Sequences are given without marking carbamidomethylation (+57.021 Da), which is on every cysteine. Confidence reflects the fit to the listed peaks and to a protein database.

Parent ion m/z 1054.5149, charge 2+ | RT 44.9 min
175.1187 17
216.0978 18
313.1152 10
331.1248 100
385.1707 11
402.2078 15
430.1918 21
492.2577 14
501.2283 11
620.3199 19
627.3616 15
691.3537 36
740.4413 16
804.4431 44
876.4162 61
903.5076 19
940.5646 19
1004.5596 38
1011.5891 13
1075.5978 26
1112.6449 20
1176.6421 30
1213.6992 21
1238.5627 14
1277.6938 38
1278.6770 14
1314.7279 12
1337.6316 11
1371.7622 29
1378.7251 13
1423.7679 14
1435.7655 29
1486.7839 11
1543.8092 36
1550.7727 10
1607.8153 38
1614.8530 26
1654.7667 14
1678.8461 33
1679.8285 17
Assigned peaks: y1 (175.1187), y4 (492.2577), y5 (620.3199), y6 (691.3537), y7 (804.4431), y8 (903.5076), y9 (1004.5596), y10 (1075.5978), y11 (1176.6421), y12 (1277.6938), y13 (1378.7251), y14 (1435.7655), y15 (1550.7727), y16 (1607.8153), y17 (1678.8461), b2 (216.0978), b3 (331.1248), b4 (430.1918), b5 (501.2283), y6-CH4SO (627.3616), y7-CH4SO (740.4413), y10-CH4SO (1011.5891), y11-CH4SO (1112.6449), y14-CH4SO (1371.7622), y15-CH4SO (1486.7839), y16-CH4SO (1543.8092), y17-CH4SO (1614.8530), b3-H2O (313.1152)
Proposed sequence: TNDVAGDGTTTATVLAQAM[Oxidation]VR (99%)
Theoretical neutral mass: 2107.0215 Da | Mass error: -3.0 ppm | Matched intensity: 77% | Backbone bonds with an ion: 17 of 20 | Protein match: Chaperonin GroEL 1 (groEL1, Q0RRL9) | Observed mass: 2107.015 Da

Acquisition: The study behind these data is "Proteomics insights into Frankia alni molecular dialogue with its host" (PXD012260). The sample analysed here came from Frankia alni ACN14a. Experimental condition: strain: ACN14a. Proteins were cut into peptides with trypsin. Measured on Q Exactive.